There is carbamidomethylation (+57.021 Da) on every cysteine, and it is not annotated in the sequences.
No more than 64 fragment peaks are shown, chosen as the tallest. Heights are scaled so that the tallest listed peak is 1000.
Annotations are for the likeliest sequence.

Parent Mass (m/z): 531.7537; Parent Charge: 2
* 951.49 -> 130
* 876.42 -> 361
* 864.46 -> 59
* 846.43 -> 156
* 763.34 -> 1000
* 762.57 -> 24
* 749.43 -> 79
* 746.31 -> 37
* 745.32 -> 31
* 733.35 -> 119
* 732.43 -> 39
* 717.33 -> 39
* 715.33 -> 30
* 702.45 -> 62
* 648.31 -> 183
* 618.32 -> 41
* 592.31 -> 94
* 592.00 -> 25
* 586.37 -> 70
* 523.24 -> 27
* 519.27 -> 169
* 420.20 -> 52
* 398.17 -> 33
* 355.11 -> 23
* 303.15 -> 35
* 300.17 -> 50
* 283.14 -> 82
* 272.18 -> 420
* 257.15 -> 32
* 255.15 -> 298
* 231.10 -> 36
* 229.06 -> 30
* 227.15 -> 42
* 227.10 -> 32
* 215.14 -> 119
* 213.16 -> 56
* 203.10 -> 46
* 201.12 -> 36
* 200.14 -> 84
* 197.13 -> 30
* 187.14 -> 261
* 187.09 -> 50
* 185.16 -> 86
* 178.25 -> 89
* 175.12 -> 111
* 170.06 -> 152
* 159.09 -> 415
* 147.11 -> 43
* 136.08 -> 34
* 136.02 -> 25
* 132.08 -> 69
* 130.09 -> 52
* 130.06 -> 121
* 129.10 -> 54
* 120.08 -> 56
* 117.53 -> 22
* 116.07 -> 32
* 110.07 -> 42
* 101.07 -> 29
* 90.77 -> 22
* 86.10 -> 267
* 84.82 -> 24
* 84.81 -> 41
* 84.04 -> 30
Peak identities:
  175.12 y1
  420.20 y3
  519.27 y4
  648.31 y5
  763.34 y6
  876.42 y7
  300.17 b2
  745.32 y6-H2O
  746.31 y6-NH3
  272.18 a2
  523.24 precursor-NH3^2
  84.04 imm(E-H2O)
  86.10 imm(L/I)
  159.09 imm(W)
Candidate: WLDEVNMR
Certainty: confident, 99%
Elemental formula: C46H71N13O14S
Monoisotopic mass: 1061.4964 Da
Precursor mass error: -3.4 ppm
Backbone bonds with an ion: 6 of 7
Measured neutral mass: 1061.493 Da
Order not fixed by the main ion series: N6-M7

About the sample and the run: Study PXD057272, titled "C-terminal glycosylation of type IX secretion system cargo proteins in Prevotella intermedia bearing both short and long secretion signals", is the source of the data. The sample under study is from Prevotella intermedia ATCC 25611 = DSM 20706. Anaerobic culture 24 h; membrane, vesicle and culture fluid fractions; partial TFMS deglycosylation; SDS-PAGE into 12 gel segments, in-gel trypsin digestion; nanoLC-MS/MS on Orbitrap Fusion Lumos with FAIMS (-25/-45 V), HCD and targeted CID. Experimental condition: strain: ATCC 25611; medium: brain-heart infusion and tryptic soy broth with hemin, vitamin K and cysteine; time: 24 h growth. The proteins were cleaved with trypsin. Instrument: Orbitrap Fusion Lumos; fragmentation: HCD.